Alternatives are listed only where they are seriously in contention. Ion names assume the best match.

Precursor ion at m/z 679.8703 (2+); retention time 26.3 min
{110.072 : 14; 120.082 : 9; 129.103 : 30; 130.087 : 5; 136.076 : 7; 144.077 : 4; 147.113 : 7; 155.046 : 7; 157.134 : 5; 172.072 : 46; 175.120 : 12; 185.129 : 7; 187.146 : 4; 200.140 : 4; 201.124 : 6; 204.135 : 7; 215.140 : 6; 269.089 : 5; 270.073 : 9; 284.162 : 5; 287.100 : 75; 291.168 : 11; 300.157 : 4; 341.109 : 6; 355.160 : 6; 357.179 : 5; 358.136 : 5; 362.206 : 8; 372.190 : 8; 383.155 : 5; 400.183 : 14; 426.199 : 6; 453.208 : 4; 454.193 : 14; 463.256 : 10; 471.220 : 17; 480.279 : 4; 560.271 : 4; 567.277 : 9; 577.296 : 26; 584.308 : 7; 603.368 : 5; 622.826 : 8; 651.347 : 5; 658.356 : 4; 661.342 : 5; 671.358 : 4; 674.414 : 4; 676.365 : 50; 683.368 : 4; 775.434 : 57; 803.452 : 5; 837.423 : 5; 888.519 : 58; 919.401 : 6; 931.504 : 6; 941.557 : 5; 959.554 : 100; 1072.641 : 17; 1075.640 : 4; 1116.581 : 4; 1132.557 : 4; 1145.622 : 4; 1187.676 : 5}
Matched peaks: 147.113 (y1), 204.135 (y2), 291.168 (y3), 362.206 (y4), 463.256 (y5), 577.296 (y6), 676.365 (y7), 775.434 (y8), 888.519 (y9), 959.554 (y10), 480.279 (y10++), 1072.641 (y11), 1187.676 (y12), 172.072 (b2), 287.100 (b3), 400.183 (b4), 471.220 (b5), 584.308 (b6), 129.103 (y1-H2O), 130.087 (y1-NH3), 560.271 (y6-NH3), 658.356 (y7-H2O), 155.046 (b2-NH3), 269.089 (b3-H2O), 270.073 (b3-NH3), 383.155 (b4-NH3), 453.208 (b5-H2O), 454.193 (b5-NH3), 567.277 (b6-NH3), 144.077 (a2), 372.190 (a4), 671.358 (p-NH3++), 157.134 (internal IA-CO), 185.129 (internal IA), 357.179 (internal GDIA)
Assignment: NGDIALVVNTASGK [almost certain]
Modified residues: none
Molecular formula: C57H99N17O21
Species: Nitratidesulfovibrio vulgaris
Observed mass: 1357.726 Da
Looks chimeric with: LEGQQEAPFALR/2 at m/z 679.86, with 175.120 (y1), 300.157 (b3), 603.368 (y5), 931.504 (y8), 1116.581 (y10)

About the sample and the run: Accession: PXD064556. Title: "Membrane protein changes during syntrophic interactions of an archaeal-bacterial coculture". Organisms in this study: Nitratidesulfovibrio vulgaris str. Hildenborough and Methanococcus maripaludis S2. Sample conditions: material: whole cells; medium: CCMA medium, anaerobic, 37 °C; time: stationary phase. The digesting enzyme was trypsin. How were the spectra acquired? On Orbitrap Exploris 480, using HCD.